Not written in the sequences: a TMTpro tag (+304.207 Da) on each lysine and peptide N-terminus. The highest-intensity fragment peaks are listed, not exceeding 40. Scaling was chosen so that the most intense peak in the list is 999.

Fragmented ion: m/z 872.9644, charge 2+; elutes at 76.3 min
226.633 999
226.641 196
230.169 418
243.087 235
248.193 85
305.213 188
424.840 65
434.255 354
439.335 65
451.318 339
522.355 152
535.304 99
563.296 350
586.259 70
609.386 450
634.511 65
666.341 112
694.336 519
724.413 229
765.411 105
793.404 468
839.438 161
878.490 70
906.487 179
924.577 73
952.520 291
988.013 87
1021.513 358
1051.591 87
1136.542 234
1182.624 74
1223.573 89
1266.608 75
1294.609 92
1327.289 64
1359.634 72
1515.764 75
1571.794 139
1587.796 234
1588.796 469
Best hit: EEMVLDDSAK
Estimated confidence: firm, 99%
Modified residues: only the fixed ones
Mass error: -3.9 ppm
Share of listed intensity explained: 60%
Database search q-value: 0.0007
What each peak is:
305.213 tag ion
434.255 b1
451.318 y1
522.355 y2
535.304 a2
563.296 b2
609.386 y3
666.341 a3
694.336 b3
724.413 y4
765.411 a4
793.404 b4
839.438 y5
878.490 a5
906.487 b5
952.520 y6
1021.513 b6
1051.591 y7
1136.542 b7
1182.624 y8
1223.573 b8
1266.608 a9
1294.609 b9

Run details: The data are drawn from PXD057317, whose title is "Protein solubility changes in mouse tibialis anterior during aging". The biological material was derived from Mus musculus. Sample conditions: material: tibialis anterior muscle; fraction: 42. Digestion of the proteins employed trypsin. Mass spectrometer: Orbitrap Exploris 480. Fragmentation method: HCD.